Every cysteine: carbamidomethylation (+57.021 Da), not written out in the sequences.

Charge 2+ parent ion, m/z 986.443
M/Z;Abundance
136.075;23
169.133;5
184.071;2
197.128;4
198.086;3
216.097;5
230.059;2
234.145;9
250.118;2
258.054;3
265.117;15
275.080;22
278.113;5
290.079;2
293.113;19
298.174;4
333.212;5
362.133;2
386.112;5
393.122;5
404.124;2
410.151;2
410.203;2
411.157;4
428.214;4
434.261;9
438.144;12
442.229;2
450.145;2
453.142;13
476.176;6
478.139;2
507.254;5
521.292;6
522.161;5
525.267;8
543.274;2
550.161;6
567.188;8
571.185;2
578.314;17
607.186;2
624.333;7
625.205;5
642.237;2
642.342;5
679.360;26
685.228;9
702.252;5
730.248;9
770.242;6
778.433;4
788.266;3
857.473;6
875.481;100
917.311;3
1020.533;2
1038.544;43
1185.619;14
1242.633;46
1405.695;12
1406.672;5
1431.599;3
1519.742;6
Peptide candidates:
  YECNYGFYPVTGSTVSK, firm
PTMs: only the fixed ones
Theoretical neutral mass: 1970.8720 Da
Share of listed intensity explained: 82%
Cleavages seen: 14 of 16
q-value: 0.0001
Neutral mass: 1970.871 Da
Assignments:
- y2+, 234.145
- y3+, 333.212
- y4+, 434.261
- y5+, 521.292
- y6+, 578.314
- y7+, 679.360
- y8+, 778.433
- y9+, 875.481
- y10+, 1038.544
- y11+, 1185.619
- y12+, 1242.633
- y13+, 1405.695
- y14+, 1519.742
- b2+, 293.113
- b3+, 453.142
- b4+, 567.188
- b5+, 730.248
- y9-H2O+, 857.473
- y10-H2O+, 1020.533
- b4-NH3+, 550.161
- b6-NH3+, 770.242
- b7-NH3+, 917.311
- a2+, 265.117
- a5+, 702.252
- int PV-CO, 169.133
- int PV, 197.128
- int NY-CO, 250.118
- int CN, 275.080
- int NY, 278.113
- int EC, 290.079
- int PVT, 298.174
- int ECN-H2O, 386.112
- int ECN, 404.124
- int CNY, 438.144
- int PVTGS, 442.229
- int PVTGST, 543.274
- imm. Y, 136.075

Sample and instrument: The proteins had been digested by trypsin. Mass spectrometer: Q Exactive Plus.